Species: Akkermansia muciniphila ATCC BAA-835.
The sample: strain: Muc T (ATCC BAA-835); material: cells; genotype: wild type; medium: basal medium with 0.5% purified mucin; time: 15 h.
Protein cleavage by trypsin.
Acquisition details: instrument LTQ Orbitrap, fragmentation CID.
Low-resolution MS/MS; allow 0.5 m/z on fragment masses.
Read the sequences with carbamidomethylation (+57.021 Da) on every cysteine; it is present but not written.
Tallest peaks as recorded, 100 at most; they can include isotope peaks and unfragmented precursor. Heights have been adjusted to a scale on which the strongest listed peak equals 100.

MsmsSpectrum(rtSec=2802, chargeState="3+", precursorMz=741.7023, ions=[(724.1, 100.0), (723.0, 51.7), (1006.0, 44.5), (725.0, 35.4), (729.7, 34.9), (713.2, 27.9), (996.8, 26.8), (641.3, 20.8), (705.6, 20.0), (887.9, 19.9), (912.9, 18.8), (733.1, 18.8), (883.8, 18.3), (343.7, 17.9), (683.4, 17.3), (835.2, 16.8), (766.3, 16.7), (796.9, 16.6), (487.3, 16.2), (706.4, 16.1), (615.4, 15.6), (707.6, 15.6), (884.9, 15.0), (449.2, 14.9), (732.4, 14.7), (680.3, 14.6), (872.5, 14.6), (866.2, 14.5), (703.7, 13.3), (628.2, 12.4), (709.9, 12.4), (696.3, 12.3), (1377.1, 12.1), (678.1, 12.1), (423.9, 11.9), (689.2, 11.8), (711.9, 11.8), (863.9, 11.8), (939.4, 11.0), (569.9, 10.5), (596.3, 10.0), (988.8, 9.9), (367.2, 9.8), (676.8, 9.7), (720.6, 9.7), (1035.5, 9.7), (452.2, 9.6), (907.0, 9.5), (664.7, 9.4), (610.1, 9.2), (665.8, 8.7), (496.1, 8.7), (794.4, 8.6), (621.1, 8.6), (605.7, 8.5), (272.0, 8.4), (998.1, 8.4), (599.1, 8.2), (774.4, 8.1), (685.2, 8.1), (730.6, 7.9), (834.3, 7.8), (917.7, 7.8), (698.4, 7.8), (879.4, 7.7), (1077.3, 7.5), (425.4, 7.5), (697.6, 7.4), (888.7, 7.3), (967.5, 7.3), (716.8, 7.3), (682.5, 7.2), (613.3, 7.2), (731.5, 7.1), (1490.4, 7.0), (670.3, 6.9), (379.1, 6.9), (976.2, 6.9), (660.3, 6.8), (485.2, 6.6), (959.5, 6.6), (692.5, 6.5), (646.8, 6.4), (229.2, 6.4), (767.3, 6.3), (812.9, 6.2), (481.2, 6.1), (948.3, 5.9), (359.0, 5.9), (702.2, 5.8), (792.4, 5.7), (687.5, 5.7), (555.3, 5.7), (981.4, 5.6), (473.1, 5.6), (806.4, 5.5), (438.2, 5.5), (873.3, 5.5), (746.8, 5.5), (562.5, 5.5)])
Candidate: LVMLYNTELANDLGNLCNR (90%)
Modifications: only the fixed ones | Theoretical neutral mass: 2222.0824 Da | Matched intensity: 16% | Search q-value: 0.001 | Residues the ladder does not order: L1-V2, M3-L4, Y5-T7, E8-L9, A10-N11, N15-L16, C17-R19
Fragment matches:
y2-NH3: 272.0
y6^2+: 367.2
y3: 449.2
y8^2+: 481.2
b12-H2O^2+: 680.3
b12^2+: 689.2
y6: 733.1
b14^2+: 774.4
b7: 835.2
y15^2+: 883.8
b16^2+: 887.9
y17^2+: 1006.0
b9: 1077.3
b13: 1490.4